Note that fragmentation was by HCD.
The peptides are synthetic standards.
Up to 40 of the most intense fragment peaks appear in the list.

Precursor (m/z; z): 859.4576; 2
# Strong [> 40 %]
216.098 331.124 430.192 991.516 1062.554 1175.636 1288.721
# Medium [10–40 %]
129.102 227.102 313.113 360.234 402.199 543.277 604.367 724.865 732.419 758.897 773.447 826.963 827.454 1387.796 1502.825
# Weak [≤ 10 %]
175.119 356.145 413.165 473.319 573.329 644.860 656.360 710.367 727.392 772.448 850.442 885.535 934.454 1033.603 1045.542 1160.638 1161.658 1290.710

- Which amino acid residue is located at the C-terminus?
  K, lysine.

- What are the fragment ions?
  y(3) (360.234), y(4) (473.319), y(6) (732.419), y(8) (991.516), y(9) (1062.554), y(10) (1175.636), y(11) (1288.721), y(11)(2+) (644.860), y(12) (1387.796), y(13) (1502.825), b(2) (216.098), b(3) (331.124), b(4) (430.192), b(5) (543.277), b(6) (656.360), b(7) (727.392), y(1)-H2O (129.102), b(3)-H2O (313.113), b(4)-NH3 (413.165), b(7)-NH3 (710.367), a(4) (402.199)

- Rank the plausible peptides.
  * NTDVILAMQQMIRGK	very high